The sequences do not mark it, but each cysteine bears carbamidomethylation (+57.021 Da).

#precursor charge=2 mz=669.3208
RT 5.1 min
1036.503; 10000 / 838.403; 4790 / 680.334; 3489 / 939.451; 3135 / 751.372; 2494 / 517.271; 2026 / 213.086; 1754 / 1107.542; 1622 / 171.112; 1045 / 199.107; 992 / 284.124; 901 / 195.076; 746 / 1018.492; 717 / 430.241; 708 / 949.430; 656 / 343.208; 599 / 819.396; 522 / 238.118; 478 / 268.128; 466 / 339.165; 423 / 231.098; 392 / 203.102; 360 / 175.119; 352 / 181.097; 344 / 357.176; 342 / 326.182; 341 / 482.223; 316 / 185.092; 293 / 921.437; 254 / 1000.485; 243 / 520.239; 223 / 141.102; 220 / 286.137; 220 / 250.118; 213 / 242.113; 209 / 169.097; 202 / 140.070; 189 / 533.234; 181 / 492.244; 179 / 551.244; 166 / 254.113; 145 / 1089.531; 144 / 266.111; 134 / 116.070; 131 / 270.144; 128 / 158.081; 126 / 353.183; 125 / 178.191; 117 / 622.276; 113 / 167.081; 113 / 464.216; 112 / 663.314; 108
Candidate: ETAPTSAYSSPAR (firm, 99%)
Modifications: none
Error: +0.9 ppm
Explained intensity: 88%
Bonds covered: 10 of 12
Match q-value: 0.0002
Neutral mass: 1336.627 Da
Order not fixed by the main ion series: E1-T2, P11-A12
Assignments: 1036.503 [y10] | 838.403 [y8] | 680.334 [y6] | 939.451 [y9] | 751.372 [y7] | 517.271 [y5] | 213.086 [b2-H2O] | 1107.542 [y11] | 171.112 [internal PT-CO] | 199.107 [internal PT] | 284.124 [b3-H2O] | 1018.492 [y10-H2O] | 430.241 [y4] | 343.208 [y3] | 268.128 [internal PTS-H2O] | 231.098 [b2] | 203.102 [a2] | 175.119 [y1] | 181.097 [internal PT-H2O] | 357.176 [internal APTS] | 326.182 [y3-NH3] | 482.223 [b5-H2O] | 185.092 [internal SP] | 921.437 [y9-H2O] | 520.239 [internal PTSAY] | 141.102 [internal AP-CO] | 286.137 [internal PTS] | 169.097 [internal AP] | 1089.531 [y11-H2O] | 270.144 [internal TAP] | 167.081 [internal SP-H2O] | 663.314 [y6-NH3]

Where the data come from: Protein digestion was performed with trypsin. The instrument used was Orbitrap Fusion Lumos.